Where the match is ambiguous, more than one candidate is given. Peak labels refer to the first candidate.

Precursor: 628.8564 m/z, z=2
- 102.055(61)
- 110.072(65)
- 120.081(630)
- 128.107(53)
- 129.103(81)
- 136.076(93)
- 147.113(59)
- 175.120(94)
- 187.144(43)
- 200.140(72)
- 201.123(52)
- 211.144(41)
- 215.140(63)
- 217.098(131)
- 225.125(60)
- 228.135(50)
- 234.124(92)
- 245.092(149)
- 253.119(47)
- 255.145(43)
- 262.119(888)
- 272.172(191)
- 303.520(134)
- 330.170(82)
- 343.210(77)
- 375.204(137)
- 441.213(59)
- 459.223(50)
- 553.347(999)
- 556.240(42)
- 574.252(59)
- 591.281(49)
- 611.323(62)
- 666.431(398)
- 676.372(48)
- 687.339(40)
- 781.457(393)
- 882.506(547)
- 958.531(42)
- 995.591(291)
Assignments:
ion	m/z
y1	175.120
y2	272.172
y3	343.210
y5	553.347
y6	666.431
y7	781.457
y8	882.506
y9	995.591
b2	262.119
b3	375.204
b5	591.281
y2-NH3	255.145
b2-NH3	245.092
b4-NH3	459.223
b5-NH3	574.252
b6-NH3	687.339
a2	234.124
internal LT-CO	187.144
internal NL-CO	200.140
internal IP	211.144
internal LT	215.140
internal NL	228.135
internal LTD	330.170
imm F	120.081
Best match: FNLTDIPLAPR [secure, 99%]
Modified residues: none
Calculated monoisotopic mass: 1255.6925 Da
Explained intensity: 83%
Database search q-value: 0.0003
Source protein: Chaperone protein DnaK (dnaK, A0ABT6TL40)
Neutral mass: 1255.698 Da

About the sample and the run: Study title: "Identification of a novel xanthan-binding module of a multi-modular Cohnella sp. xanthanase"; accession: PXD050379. Taxon: Cohnella sp. Digest: trypsin. Precursors were fragmented using HCD; instrument: Q Exactive HF.